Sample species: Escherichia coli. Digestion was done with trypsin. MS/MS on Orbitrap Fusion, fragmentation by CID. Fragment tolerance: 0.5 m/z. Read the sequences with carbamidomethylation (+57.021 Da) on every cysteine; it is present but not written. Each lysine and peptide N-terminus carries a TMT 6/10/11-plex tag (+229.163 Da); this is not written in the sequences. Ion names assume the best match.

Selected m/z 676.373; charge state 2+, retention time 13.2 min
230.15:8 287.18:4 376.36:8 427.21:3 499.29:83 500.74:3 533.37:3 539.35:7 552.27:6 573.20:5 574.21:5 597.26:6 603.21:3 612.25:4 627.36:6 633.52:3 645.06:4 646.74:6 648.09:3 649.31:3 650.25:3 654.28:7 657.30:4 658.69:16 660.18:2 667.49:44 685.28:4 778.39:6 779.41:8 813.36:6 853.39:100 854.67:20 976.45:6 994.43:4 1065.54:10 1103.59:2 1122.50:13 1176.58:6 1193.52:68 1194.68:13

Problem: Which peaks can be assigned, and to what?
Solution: [(376.36, "y1 +K"), (539.35, "y2 +Y"), (853.39, "y5 +GEQ"), (427.21, "y5²⁺"), (1065.54, "y7 +PD"), (533.37, "y7²⁺"), (287.18, "b1 +G"), (499.29, "b3 +PD"), (685.28, "b5 +GE"), (813.36, "b6 +Q"), (976.45, "b7 +Y"), (649.31, "y3-H2O"), (778.39, "y4-H2O"), (779.41, "y4-NH3"), (657.30, "a5")]

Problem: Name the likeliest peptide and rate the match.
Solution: GPDGEQYK
Chance of being right: 0.99
Also possible: none